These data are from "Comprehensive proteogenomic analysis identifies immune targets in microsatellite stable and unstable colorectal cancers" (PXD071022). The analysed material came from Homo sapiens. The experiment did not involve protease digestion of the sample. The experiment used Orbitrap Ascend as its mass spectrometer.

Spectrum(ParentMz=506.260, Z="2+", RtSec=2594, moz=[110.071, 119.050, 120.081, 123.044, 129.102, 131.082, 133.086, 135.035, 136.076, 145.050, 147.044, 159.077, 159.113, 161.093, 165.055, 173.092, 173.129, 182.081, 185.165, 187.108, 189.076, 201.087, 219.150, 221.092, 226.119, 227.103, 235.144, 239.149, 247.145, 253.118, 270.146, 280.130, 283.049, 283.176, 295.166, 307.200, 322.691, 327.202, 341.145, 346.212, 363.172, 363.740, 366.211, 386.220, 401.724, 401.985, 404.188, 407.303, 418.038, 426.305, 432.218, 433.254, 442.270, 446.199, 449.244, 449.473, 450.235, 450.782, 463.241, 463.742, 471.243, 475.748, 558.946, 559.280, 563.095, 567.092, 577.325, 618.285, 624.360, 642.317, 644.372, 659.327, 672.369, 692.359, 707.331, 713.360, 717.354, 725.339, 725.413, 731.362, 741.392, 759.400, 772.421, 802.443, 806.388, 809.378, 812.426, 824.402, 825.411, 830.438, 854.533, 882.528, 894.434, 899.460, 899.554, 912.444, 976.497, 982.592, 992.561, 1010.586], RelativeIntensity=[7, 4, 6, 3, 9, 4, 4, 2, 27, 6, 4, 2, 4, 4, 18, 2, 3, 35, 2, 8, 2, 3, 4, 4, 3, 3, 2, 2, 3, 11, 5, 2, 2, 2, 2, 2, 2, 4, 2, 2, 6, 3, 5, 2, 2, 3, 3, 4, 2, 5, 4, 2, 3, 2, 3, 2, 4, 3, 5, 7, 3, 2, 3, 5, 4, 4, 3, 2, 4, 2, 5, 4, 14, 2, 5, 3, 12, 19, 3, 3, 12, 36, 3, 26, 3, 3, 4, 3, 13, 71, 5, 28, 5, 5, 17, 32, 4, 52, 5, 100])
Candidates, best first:
1. VSERSLSAY 99%
Calculated mass: 1010.5033 Da
Share of listed intensity explained: 38%
Cleavages seen: 6 of 8
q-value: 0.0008
Order not fixed by the main ion series: E3-S5
Marked peaks: 830.438 b8, 759.400 b7, 182.081 y1, 912.444 y8, 136.076 Y immonium, 802.443 a8, 672.369 b6, 825.411 y7, 741.392 b7-H2O, 253.118 y2, 187.108 b2, 644.372 a6, 559.280 b5, 894.434 y8-H2O, 159.113 a2, 812.426 b8-H2O